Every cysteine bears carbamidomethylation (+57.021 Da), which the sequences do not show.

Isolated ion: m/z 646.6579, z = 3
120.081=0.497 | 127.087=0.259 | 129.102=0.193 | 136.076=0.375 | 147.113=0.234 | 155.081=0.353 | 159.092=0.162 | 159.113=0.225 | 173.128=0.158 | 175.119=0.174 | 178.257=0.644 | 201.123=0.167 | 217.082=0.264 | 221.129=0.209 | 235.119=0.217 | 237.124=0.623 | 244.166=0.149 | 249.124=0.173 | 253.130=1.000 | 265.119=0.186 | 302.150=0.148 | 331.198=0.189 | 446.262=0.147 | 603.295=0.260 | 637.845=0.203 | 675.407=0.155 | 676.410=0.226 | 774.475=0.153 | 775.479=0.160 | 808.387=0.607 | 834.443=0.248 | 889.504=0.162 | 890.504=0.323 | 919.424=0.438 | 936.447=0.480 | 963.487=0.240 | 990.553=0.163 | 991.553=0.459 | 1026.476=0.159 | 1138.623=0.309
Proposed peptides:
#1 TYSAPAINAIQGGSFESPK (0.90)
PTMs: none
Chemical formula: C86H132N22O29
Calculated monoisotopic mass: 1936.9531 Da
Matched intensity: 35%
Precursor neutral mass: 1936.952 Da
Residues whose order the peaks leave open: T1-Y2, S3-I10, G12-E16
Fragment matches: [(147.113, "y1"), (244.166, "y2"), (331.198, "y3"), (808.387, "y8"), (936.447, "y9"), (265.119, "b2"), (129.102, "y1-H2O"), (919.424, "y9-NH3"), (237.124, "a2"), (120.081, "imm(F)"), (136.076, "imm(Y)")]

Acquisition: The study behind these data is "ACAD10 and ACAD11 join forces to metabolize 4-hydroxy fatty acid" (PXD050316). The specimen is from Homo sapiens. Experimental condition: material: cell lysate affinity pull-down; extract: anti-HA pull-down. Digestion enzyme: trypsin. The instrument in this experiment was Orbitrap Fusion Lumos; ions were fragmented by HCD.